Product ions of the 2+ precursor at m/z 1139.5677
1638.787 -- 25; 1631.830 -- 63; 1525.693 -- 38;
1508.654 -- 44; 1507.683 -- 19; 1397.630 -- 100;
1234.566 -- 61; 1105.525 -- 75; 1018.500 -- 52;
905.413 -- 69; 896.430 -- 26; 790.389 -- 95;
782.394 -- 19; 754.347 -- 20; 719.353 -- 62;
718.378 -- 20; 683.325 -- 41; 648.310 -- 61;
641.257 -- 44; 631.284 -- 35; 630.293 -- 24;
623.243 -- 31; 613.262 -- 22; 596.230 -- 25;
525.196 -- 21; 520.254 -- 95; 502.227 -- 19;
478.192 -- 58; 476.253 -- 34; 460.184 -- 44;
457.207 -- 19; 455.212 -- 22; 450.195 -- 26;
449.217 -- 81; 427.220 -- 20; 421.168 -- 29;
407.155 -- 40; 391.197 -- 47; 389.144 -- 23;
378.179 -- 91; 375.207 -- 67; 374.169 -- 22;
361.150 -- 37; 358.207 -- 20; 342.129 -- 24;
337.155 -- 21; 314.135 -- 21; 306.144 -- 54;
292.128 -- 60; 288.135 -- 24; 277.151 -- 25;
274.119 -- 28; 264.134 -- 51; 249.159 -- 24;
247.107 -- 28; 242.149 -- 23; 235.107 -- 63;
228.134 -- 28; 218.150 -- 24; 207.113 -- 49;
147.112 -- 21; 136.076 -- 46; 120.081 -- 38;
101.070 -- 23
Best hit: QYVQQPTDLSVDSVELTPMK
Reliability: 90%
PTMs: none
Molecular formula: C99H160N24O35S
Monoisotopic mass: 2277.1199 Da
Precursor neutral mass: 2277.121 Da
Order not fixed by the main ion series: Q1-Y2, P6-V14, E15-L16, P18-M19
Matched peaks:
1638.787 -- 25 (none); 1631.830 -- 63 (y15); 1525.693 -- 38 (none);
1508.654 -- 44 (none); 1507.683 -- 19 (none); 1397.630 -- 100 (none);
1234.566 -- 61 (none); 1105.525 -- 75 (none); 1018.500 -- 52 (none);
905.413 -- 69 (none); 896.430 -- 26 (none); 790.389 -- 95 (none);
782.394 -- 19 (none); 754.347 -- 20 (none); 719.353 -- 62 (none);
718.378 -- 20 (y6); 683.325 -- 41 (none); 648.310 -- 61 (none);
641.257 -- 44 (none); 631.284 -- 35 (none); 630.293 -- 24 (b5-NH3);
623.243 -- 31 (none); 613.262 -- 22 (none); 596.230 -- 25 (none);
525.196 -- 21 (none); 520.254 -- 95 (none); 502.227 -- 19 (b4-NH3);
478.192 -- 58 (none); 476.253 -- 34 (y4); 460.184 -- 44 (none);
457.207 -- 19 (none); 455.212 -- 22 (none); 450.195 -- 26 (none);
449.217 -- 81 (none); 427.220 -- 20 (int PTDL); 421.168 -- 29 (none);
407.155 -- 40 (none); 391.197 -- 47 (b3); 389.144 -- 23 (none);
378.179 -- 91 (none); 375.207 -- 67 (y3); 374.169 -- 22 (b3-NH3);
361.150 -- 37 (none); 358.207 -- 20 (none); 342.129 -- 24 (none);
337.155 -- 21 (none); 314.135 -- 21 (int PTD); 306.144 -- 54 (none);
292.128 -- 60 (b2); 288.135 -- 24 (none); 277.151 -- 25 (none);
274.119 -- 28 (b2-H2O); 264.134 -- 51 (a2); 249.159 -- 24 (none);
247.107 -- 28 (none); 242.149 -- 23 (none); 235.107 -- 63 (none);
228.134 -- 28 (none); 218.150 -- 24 (none); 207.113 -- 49 (none);
147.112 -- 21 (y1); 136.076 -- 46 (immonium Y); 120.081 -- 38 (none);
101.070 -- 23 (a1)

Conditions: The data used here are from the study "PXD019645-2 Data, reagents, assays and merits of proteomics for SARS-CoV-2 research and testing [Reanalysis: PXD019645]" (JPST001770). The proteins had been digested by trypsin. Data were collected on Orbitrap Fusion Lumos.